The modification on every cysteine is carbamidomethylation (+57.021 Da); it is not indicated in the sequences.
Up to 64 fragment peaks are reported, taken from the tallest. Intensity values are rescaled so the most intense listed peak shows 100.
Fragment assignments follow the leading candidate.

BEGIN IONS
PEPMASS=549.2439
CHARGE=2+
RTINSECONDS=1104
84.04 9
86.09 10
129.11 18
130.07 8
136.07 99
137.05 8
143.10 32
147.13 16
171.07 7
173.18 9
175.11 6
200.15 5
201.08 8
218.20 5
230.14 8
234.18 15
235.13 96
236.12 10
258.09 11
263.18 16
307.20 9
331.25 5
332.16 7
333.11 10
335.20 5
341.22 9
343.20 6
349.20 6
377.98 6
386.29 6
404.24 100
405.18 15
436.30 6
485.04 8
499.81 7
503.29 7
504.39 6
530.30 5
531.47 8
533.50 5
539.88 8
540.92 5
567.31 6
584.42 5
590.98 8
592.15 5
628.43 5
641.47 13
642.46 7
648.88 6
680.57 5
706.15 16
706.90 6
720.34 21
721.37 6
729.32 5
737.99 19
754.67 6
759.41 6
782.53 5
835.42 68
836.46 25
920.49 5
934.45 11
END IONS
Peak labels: y(1) (147.13); y(2) (307.20); y(3) (404.24); y(4) (503.29); y(5)^2 (332.16); y(6) (720.34); y(7) (835.42); y(8) (934.45); b(2) (263.18); y(1)-H2O (129.11); y(3)-H2O (386.29); a(2) (235.13); a(5) (567.31); y(3) M+1 (405.18); y(6) M+1 (721.37); y(7) M+1 (836.46)
Best candidate: YVDGCVPCK [confident, 99%]
Modified residues: only the fixed ones
Chemical formula: C46H72N12O15S2
Cleavages seen: 8 of 8
Taxon: Toxoplasma gondii
Precursor neutral mass: 1096.473 Da

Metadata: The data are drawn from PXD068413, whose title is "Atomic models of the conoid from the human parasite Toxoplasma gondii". Species of origin: Toxoplasma gondii. Proteins were proteolysed with trypsin. MS instrument: Orbitrap Eclipse. Low-resolution MS/MS; allow 0.5 m/z on fragment masses.